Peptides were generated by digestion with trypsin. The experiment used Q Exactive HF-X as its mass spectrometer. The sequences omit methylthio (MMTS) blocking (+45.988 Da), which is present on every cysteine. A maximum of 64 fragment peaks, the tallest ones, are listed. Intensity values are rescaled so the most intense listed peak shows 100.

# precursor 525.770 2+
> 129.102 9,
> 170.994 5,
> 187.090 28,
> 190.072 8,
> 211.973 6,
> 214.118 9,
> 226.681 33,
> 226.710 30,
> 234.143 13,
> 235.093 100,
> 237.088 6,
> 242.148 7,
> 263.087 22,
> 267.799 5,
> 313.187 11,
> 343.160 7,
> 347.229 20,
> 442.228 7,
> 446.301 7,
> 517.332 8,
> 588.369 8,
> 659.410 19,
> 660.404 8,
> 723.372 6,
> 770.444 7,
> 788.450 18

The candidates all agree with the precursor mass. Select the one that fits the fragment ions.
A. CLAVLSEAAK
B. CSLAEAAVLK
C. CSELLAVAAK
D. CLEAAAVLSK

Choice D (CLEAAAVLSK). b and y ions that find a matching peak: 2 for A, 0 for B, 0 for C and 8 for D.

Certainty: 0.99
Peak assignments: 235.093 a2 | 263.087 b2 | 347.229 y3 | 659.410 y7 | 788.450 y8 | 234.143 y2 | 313.187 internal-AAAV | 214.118 internal-AAA | 129.102 y1-H2O | 588.369 y6 | 517.332 y5 | 446.301 y4 | 343.160 internal-EAAA | 242.148 internal-AAV | 770.444 y8-H2O